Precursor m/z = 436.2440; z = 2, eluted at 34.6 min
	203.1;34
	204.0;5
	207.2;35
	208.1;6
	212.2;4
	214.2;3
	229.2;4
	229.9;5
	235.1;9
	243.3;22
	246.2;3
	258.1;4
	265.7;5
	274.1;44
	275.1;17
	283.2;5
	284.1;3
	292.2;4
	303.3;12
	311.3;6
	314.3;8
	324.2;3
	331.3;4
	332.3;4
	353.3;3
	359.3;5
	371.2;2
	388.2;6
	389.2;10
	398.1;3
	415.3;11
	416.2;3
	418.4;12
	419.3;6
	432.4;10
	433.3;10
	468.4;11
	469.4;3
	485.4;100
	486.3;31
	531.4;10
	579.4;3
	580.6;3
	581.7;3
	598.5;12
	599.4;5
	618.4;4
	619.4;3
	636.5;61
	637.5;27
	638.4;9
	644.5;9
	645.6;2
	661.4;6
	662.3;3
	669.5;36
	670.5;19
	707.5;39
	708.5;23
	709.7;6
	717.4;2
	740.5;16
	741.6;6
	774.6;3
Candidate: MAAIPGGVR
How sure: 0.99
PTMs: none
Molecular formula: C37H66N12O10S
Calculated monoisotopic mass: 870.4746 Da
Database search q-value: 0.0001
Source protein: RNA pseudouridine synthase 2, chloroplastic (At1g76050, Q3ECD0)
Organism: Arabidopsis thaliana
Stretches of unproven order: A3-I4, G7-R9
Fragment assignments: {"y3 +GVR": 331.3, "y4 +G": 388.2, "y5 +P": 485.4, "y5^2": 243.3, "y7 +AI": 669.5, "y8 +A": 740.5, "b2 +MA": 203.1, "y3-NH3": 314.3, "y5-NH3": 468.4, "a3": 246.2, "b3 or y2": 274.1, "y6 or b7": 598.5, "y5-NH3 isotope": 469.4, "y5 isotope": 486.3, "y7 isotope": 670.5, "y8 isotope": 741.6}

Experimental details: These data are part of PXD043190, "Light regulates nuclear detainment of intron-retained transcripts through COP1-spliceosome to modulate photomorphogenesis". Origin (species): Arabidopsis thaliana. The digesting enzyme was trypsin. The mass spectrometer used was Orbitrap Fusion, with HCD as the fragmentation method. Expect fragment mass errors of up to 0.5 m/z.